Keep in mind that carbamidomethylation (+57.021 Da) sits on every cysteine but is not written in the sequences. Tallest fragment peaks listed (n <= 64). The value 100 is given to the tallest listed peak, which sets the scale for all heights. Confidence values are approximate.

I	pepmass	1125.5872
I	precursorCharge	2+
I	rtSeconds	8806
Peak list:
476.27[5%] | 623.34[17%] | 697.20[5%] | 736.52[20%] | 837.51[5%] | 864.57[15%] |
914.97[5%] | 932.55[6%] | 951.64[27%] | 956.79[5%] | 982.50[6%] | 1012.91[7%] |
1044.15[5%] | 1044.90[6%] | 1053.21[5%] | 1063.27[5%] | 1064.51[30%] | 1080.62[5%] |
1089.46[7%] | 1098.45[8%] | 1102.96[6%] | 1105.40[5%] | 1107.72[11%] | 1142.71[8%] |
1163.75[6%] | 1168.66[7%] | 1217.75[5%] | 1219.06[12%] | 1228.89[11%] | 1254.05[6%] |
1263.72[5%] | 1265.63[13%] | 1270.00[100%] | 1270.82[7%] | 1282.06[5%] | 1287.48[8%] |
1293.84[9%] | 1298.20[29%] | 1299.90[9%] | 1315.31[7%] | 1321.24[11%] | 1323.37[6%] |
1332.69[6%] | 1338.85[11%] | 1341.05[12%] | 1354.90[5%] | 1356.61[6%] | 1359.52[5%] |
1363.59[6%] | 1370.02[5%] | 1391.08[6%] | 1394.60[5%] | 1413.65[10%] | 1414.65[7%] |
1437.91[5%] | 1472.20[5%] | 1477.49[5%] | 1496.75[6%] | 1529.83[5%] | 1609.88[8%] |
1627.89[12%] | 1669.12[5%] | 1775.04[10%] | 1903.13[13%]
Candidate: NVIAALSDSESVLSQLFQYR[Label:13C(6)15N(4)]
Match probability: 90%
Modifications: a heavy SILAC label on R20
Formula: C93[13C]6H158N22[15N]4O33
Calculated mass: 2249.1567 Da
Precursor mass error: +1.4 ppm
Matched intensity: 29%
Cleavages seen: 8 of 19
Protein: Gluconeogenesis factor (NWMN_0734, A0A0H3KBJ9)
Protein's organism: Staphylococcus aureus
Observed mass: 2249.160 Da
Peaks accounted for: 476.27: y3, 623.34: y4, 736.52: y5, 864.57: y6, 951.64: y7, 982.50: b10-H2O, 1064.51: y8, 1163.75: y9, 1168.66: b12-H2O, 1299.90: b13, 1609.88: b16-H2O, 1627.89: b16, 1775.04: b17, 1903.13: b18

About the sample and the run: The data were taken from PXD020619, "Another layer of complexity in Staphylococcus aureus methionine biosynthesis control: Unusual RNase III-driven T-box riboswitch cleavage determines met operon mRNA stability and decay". The material is from Staphylococcus aureus subsp. aureus str. Newman. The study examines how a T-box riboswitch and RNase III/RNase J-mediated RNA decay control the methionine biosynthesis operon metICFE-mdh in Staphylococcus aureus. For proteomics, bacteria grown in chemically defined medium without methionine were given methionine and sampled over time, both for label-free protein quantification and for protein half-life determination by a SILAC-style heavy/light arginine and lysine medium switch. Peptides were produced with trypsin as the protease. How were the ions fragmented? By CID. Expect fragment mass errors of up to 0.5 m/z.